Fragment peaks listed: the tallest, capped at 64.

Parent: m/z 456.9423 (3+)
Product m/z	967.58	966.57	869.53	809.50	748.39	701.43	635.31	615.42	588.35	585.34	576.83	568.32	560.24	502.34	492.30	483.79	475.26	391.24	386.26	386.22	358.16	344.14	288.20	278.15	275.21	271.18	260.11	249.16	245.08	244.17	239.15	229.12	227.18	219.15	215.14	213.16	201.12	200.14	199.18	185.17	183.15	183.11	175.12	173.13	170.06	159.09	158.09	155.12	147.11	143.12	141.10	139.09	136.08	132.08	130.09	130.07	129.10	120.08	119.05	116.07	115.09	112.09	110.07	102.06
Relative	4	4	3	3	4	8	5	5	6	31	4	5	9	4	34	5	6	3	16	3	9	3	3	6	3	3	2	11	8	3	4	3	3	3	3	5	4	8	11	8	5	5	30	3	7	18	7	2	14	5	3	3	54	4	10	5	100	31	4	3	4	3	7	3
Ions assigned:
112.09 R-NH3 immonium
158.09 y1-NH3
159.09 W immonium
175.12 y1
183.11 b2-NH3
200.14 b2
271.18 y2-NH3
288.20 y2
386.22 b3
386.26 y6^2+
483.79 y8-NH3^2+
492.30 y8^2+
502.34 y4
576.83 y9-NH3^2+
585.34 y9^2+
615.42 y5
869.53 y7-NH3
966.57 y8-NH3
967.58 y8-NH3 isotope
Best candidate: AKWPDRITLLR (0.99)
Modified residues: none
Formula: C63H105N19O15
Intensity explained: 32%
Cleavages seen: 7 of 10
Species: Homo sapiens

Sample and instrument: Organism: Homo sapiens. Sample details: material: primary fibroblasts; treatment: untreated control; extract: cytoplasmic fraction; method: LC-MS/MS data-dependent, Q Exactive, label-free. The enzyme used for digestion was trypsin. Fragment ions were generated by HCD.